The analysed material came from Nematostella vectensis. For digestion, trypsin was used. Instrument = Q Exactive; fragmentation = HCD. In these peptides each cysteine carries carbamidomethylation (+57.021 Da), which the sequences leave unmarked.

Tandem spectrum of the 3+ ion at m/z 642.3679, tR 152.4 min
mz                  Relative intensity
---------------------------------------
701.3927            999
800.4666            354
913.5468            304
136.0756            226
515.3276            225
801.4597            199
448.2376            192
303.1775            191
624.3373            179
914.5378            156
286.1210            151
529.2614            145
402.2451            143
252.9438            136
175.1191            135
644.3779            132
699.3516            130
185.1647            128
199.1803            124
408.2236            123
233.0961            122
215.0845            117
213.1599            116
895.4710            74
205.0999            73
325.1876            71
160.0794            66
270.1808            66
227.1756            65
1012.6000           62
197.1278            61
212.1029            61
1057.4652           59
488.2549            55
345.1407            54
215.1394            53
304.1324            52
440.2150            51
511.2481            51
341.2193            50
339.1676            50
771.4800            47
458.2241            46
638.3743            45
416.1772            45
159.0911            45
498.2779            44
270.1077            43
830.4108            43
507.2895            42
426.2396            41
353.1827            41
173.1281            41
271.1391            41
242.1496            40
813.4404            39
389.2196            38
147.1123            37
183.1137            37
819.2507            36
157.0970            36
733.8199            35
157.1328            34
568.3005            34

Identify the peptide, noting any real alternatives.
MTAIAPNLTVLVGELVGAR
Est. probability: 0.99
Competing matches: none

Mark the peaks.
m/z 175.1191: y1
m/z 303.1775: y3
m/z 402.2451: y4
m/z 515.3276: y5
m/z 644.3779: y6
m/z 701.3927: y7
m/z 800.4666: y8
m/z 913.5468: y9
m/z 1012.6000: y10
m/z 233.0961: b2
m/z 304.1324: b3
m/z 488.2549: b5
m/z 699.3516: b7
m/z 215.0845: b2-H2O
m/z 286.1210: b3-H2O
m/z 895.4710: b9-H2O
m/z 205.0999: a2
m/z 157.0970: VG internal
m/z 185.1647: VL-CO internal
m/z 197.1278: LT-H2O internal
m/z 212.1029: PN internal
m/z 213.1599: VL internal
m/z 215.1394: LT internal
m/z 270.1808: LVG internal
m/z 325.1876: PNL internal
m/z 341.2193: LVGA internal

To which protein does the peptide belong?
Nucleolar protein 58 (NEMVEDRAFT_v1g238448, A7RI45), residues 280 to 298.